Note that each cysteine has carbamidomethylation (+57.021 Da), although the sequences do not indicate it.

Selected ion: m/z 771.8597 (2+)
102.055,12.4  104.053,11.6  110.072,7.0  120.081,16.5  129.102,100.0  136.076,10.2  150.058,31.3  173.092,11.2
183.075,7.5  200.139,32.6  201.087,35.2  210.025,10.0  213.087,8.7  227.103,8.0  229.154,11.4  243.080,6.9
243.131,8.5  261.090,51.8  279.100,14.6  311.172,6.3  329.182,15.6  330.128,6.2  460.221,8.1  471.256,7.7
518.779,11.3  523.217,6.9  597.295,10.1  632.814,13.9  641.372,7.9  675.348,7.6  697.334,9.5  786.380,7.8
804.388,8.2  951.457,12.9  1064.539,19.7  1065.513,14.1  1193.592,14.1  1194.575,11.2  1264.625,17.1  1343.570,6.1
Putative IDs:
  AKEMSKEFIEAEM [almost certain]
Formula: C66H107N15O23S2
Monoisotopic mass: 1541.7106 Da
Error: -3.7 ppm
Cleavages seen: 10 of 12
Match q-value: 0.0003
Measured neutral mass: 1541.705 Da
Peptide ends: one end was not made by the enzyme
Order not fixed by the main ion series: A1-K2, S5-K6
Fragment matches: 102.055 -> Imm-E | 104.053 -> Imm-M | 120.081 -> Imm-F | 150.058 -> y1 | 173.092 -> internal-EA-CO | 183.075 -> internal-EA-H2O | 200.139 -> b2 | 201.087 -> internal-EA | 243.131 -> internal-IE | 261.090 -> y2-H2O | 279.100 -> y2 | 311.172 -> b3-H2O | 329.182 -> b3 | 330.128 -> internal-EAE | 460.221 -> b4 | 597.295 -> b10 2+ | 632.814 -> b11 2+ | 675.348 -> b6 | 697.334 -> b12 2+ | 786.380 -> b7-H2O | 804.388 -> b7 | 951.457 -> b8 | 1064.539 -> b9 | 1193.592 -> b10 | 1264.625 -> b11

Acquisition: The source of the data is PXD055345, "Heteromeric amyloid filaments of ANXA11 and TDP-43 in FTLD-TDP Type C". organism=Homo sapiens. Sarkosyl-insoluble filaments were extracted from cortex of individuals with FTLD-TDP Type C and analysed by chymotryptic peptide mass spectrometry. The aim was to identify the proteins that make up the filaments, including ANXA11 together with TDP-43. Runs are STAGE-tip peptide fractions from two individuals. Experimental condition: material: prefrontal cortex, sarkosyl-insoluble filament extract; clinical group: FTLD-TDP type C; extract: sarkosyl-insoluble, chymotrypsin digest; fraction: 1. The peptides result from digestion with chymotrypsin. Instrument and fragmentation method: Q Exactive Plus, HCD.